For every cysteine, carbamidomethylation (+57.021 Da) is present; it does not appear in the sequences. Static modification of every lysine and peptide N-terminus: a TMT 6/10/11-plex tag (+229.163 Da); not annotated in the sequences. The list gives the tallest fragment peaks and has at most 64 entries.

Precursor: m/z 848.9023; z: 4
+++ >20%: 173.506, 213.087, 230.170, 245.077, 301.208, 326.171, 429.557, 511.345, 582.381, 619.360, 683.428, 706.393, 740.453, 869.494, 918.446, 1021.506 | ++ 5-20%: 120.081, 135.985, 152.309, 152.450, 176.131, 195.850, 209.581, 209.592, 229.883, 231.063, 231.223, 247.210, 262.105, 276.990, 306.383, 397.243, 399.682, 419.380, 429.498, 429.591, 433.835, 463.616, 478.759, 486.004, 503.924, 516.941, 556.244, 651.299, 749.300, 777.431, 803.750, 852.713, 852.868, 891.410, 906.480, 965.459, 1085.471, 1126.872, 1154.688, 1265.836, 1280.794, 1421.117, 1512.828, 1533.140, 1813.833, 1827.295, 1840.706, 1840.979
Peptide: APLATGEDDDDEVPDLVENFDEASKNE
Confidence: 0.99
Lower-ranked matches: none in contention
Chemical formula: C138[13C]8H224N32[15N]2O58; Calculated mass: 3391.5833 Da; Mass error: -0.9 ppm; Share of listed intensity explained: 45%; Bonds covered: 13 of 26; Protein: Transcription factor BTF3 (BTF3, P20290); Position in protein: 178-204; Measured neutral mass: 3391.580 Da; Specificity: one end was not made by the enzyme
Matched peaks: 262.105: y2 | 619.360: y3 | 706.393: y4 | 777.431: y5 | 906.480: y6 | 1021.506: y7 | 918.446: y14(2+) | 301.208: b1 | 511.345: b3 | 582.381: b4 | 683.428: b5 | 740.453: b6 | 869.494: b7 | 245.077: y2-NH3 | 326.171: EVP internal | 120.081: imm(F) | 230.170: intact tag

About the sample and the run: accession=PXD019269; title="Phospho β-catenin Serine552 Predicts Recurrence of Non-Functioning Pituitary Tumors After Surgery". Species sampled: Homo sapiens. Conditions of this sample: material: pituitary tumour tissue; clinical group: non-functioning pituitary tumour; extract: TiO2 phosphopeptide enrichment; tmt channels: non-invasive/non-recurrent (126), invasive (127, 129), recurrent (130); fraction: bRPLC fraction 6. enzyme=trypsin. The measurements used LTQ Orbitrap as the mass spectrometer and HCD for fragmentation.